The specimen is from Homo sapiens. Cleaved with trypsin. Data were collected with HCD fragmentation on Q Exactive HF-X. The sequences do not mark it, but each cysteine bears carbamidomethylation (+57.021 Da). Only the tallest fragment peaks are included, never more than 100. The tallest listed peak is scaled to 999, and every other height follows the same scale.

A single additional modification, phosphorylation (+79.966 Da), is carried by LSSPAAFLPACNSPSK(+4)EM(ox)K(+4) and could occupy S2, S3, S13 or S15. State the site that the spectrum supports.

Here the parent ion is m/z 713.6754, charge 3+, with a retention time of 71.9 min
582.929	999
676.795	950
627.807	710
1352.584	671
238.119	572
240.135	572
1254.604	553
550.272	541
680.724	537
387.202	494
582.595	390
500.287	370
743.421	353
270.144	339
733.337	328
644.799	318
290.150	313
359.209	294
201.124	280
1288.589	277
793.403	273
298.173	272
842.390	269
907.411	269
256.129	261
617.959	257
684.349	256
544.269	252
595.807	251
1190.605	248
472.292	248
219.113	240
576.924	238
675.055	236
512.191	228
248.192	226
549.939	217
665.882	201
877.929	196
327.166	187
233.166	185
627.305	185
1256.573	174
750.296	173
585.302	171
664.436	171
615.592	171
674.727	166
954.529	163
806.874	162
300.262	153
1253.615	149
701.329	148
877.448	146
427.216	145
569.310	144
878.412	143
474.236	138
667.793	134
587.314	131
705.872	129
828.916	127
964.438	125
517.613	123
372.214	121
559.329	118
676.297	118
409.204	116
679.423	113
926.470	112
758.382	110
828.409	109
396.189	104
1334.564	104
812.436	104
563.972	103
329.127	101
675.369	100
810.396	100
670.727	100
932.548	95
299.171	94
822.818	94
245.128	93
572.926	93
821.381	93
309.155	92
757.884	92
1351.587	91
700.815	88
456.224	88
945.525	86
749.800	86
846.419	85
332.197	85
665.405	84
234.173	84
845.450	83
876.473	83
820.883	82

Assigned site S13: LSSPAAFLPACNS(ph)PSK(+4)EM(ox)K(+4). Supporting ion data: y6^2 at 372.214 and y6 at 743.421. Fit: S13, not S15. The ion evidence from y11^2 at 676.795, y12^2 at 733.337 and y11 at 1352.584 matches a modified S13 and not a modification on S3. Ion(s) y11^2 at 676.795, y12^2 at 733.337 and y11 at 1352.584: match for S13, no match for S2.

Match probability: 0.99
Peak assignments: y2 (298.17), y3 (427.22), y6 (743.42), y6^2 (372.21), y11 (1352.58), y11^2 (676.80), y12^2 (733.34), y13^2 (806.87), y14^2 (842.39), y16^3 (617.96), b2 (201.12), y2-CH4SO (234.17), y3-H2O (409.20), y6-CH4SO (679.42), y7-H3PO4 (812.44), y7-CH4SO (846.42), y11-H3PO4 (1254.60), y11-CH4SO (1288.59), y11-H2O (1334.56), y11-H3PO4^2 (627.81), y11-CH4SO^2 (644.80), y11-H2O^2 (667.79), y12-H3PO4^2 (684.35), y13-H3PO4^2 (757.88), y14-H3PO4^2 (793.40), y14-CH4SO^2 (810.40), y15-H3PO4^2 (828.92), y16-H3PO4^2 (877.45), b3-H2O (270.14), int SPA-H2O (238.12), int PAA (240.14), int SPA (256.13), int AAF (290.15), int SPAA (327.17), int PAC (329.13), int AFL (332.20), int PAAF (387.20), int PAAFL (500.29), y13-H3PO4^2 iso1 (758.38)